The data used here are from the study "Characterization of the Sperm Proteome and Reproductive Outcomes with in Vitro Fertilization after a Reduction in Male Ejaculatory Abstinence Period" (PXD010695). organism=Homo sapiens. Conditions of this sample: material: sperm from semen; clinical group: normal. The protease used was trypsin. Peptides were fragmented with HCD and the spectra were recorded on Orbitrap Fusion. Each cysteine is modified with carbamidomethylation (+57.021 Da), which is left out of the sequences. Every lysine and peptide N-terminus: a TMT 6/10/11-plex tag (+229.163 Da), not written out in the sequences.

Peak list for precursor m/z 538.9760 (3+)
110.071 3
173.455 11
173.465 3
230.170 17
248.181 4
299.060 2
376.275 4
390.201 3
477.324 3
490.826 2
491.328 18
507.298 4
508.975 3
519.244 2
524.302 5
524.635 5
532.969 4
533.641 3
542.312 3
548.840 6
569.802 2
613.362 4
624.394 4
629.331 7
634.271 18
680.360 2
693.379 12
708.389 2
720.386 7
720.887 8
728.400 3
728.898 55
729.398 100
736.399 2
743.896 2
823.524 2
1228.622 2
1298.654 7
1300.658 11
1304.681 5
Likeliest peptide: CEDKFTK (very strong)
Modifications: only the fixed ones | Chemical formula: C63[13C]12H122N13[15N]3O20S | Error: +0.4 ppm | Matched intensity: 24% | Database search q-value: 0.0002 | Stretches of unproven order: none
Identified fragments: y1 376.275; y2 477.324; y3 624.394; y4++ 491.328; y5++ 548.840; y6++ 613.362; b1 390.201; b2 519.244; b3 634.271; b5++ 569.802; p-H2O+++ 532.969; cleaved tag 230.170